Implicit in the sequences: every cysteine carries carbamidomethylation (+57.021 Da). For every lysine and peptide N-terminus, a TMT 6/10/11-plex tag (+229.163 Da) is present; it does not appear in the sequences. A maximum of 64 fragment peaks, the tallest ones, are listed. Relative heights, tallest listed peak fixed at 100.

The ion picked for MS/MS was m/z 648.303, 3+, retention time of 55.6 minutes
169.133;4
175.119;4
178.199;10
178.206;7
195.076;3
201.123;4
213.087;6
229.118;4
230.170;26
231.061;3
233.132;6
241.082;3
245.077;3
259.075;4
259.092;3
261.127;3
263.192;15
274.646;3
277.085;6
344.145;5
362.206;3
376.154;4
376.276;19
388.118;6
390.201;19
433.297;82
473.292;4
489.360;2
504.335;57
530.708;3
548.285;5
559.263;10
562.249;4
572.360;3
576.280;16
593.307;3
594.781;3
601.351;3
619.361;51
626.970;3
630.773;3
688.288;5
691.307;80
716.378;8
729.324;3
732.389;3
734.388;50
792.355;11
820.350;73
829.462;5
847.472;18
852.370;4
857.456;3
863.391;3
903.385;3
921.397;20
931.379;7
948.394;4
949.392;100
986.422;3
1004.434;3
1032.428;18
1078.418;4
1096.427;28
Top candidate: CWDEEM(ox)LDDAGK - 0.99
Modified residues: oxidation on M6; Elemental formula: C76[13C]8H129N17[15N]2O29S2; Monoisotopic mass: 1941.8854 Da; Intensity explained: 86%; Bond coverage: 11 of 11; Source protein: Aldehyde oxidase 3 (Aox3, G3X982); Position in protein: 484-495; Stretches of unproven order: none
Peak labels:
int LD-CO	201.12
int LD	229.12
intact tag	230.17
int DD	231.06
int M(ox)L-CO	233.13
int EE-H2O	241.08
int DE	245.08
int EM(ox)-H2O	259.08
int EE	259.09
int M(ox)L	261.13
int EM(ox)	277.09
int LDD	344.15
a1	362.21
int M(ox)LD	376.15
y1	376.28
b1	390.20
y2	433.30
y3	504.34
a2	548.29
b2	576.28
y4-H2O	601.35
y4	619.36
prec-CH4SO 3+	626.97
b3	691.31
y5-H2O	716.38
y5	734.39
a4	792.36
b4	820.35
y6-H2O	829.46
y6	847.47
a5	921.40
b5-H2O	931.38
b5	949.39
b6-CH4SO	1032.43
b6-H2O	1078.42
b6	1096.43

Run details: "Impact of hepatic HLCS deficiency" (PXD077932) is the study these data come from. Biological source: Mus musculus. For digestion, trypsin was used. The fragmentation method was HCD, and the measurements were made on Orbitrap Fusion Lumos.